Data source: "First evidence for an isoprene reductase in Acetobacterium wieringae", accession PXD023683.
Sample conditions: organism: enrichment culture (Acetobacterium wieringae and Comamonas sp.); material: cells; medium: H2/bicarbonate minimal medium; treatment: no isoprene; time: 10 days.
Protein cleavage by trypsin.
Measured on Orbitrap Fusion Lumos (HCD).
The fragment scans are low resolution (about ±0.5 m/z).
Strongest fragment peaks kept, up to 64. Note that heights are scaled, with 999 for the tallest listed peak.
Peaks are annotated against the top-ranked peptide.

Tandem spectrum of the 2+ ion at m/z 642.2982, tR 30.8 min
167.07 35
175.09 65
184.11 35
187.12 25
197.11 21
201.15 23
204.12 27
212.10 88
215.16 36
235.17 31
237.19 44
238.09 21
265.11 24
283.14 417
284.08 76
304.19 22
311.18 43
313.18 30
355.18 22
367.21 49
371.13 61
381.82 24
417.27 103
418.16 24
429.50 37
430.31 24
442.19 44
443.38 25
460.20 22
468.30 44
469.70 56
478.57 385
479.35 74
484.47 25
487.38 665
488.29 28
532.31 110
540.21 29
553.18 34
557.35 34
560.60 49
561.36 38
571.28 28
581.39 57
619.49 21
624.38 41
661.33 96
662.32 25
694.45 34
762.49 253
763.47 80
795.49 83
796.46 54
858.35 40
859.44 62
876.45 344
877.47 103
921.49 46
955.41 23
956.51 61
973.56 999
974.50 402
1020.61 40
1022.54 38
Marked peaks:
175.09: y1 +R
304.19: y2 +E
417.27: y3 +L
532.31: y4 +D
661.33: y5 +E
762.49: y6 +T
876.45: y7 +N
973.56: y8 +P
487.38: y8^2
311.18: b2 +YF
858.35: y7-18
859.44: y7-17
955.41: y8-18
956.51: y8-17
283.14: a2
418.16: y3+i
662.32: y5+i
763.47: y6+i
877.47: y7+i
974.50: y8+i
Ranked matches: {"YFPNTEDLER": 0.99}
PTMs: none | Chemical formula: C57H82N14O20 | Theoretical neutral mass: 1282.5830 Da | Mass error: -0.9 ppm | Explained intensity: 66% | Measured neutral mass: 1282.582 Da | Order not fixed by the main ion series: Y1-F2